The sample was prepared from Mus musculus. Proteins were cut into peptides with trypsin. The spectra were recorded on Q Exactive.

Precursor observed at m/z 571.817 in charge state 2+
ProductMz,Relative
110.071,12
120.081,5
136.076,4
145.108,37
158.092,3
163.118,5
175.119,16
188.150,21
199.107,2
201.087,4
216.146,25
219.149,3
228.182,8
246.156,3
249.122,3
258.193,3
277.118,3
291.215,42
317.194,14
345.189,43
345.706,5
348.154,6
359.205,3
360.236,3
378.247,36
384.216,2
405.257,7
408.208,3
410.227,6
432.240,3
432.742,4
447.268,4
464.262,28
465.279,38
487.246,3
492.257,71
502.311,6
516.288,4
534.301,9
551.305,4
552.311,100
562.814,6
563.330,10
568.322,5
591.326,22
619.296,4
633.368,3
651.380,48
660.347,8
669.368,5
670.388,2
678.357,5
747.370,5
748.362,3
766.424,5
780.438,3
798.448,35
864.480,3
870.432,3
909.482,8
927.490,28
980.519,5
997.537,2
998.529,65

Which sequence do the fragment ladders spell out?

Neutral mass 1141.619 Da (precursor m/z 571.817, 2+).

y ions read from the C-terminal end; the starting point is water plus a proton (19.018):
y1 291.215: +272.197 = K(+144.10)
y2 378.247: +87.032 = S
y3 465.279: +87.032 = S
y4 552.311: +87.032 = S
y5 651.380: +99.069 = V
y6 798.448: +147.068 = F
y7 927.490: +129.042 = E
Intact peptide (MH+) less the final y ion: 215.14 = A with the terminal +144.10

b series read N-terminus first; origin at a proton (1.007):
b1 216.146: +215.139 = A with the terminal +144.10
b2 345.189: +129.043 = E
b3 492.257: +147.068 = F
b4 591.326: +99.069 = V
b5 678.357: +87.031 = S
Beyond the last b ion, up to the whole peptide (MH+, less water): 446.26 = residues left unassigned

Match = [+144.1021]-AEFVSSSK[+144.1021], mass (calc.) = 1141.622 Da.

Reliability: 0.99
Peak assignments:
120.081	immonium F
145.108	whole tag
188.150	a1
216.146	b1
249.122	EF-CO internal
277.118	EF internal
291.215	y1
317.194	a2
345.189	b2
360.236	y2-H2O
378.247	y2
447.268	y3-H2O
464.262	a3
465.279	y3
492.257	b3
534.301	y4-H2O
552.311	y4
562.814	p-H2O²⁺
563.330	a4
591.326	b4
633.368	y5-H2O
651.380	y5
660.347	b5-H2O
678.357	b5
780.438	y6-H2O
798.448	y6
909.482	y7-H2O
927.490	y7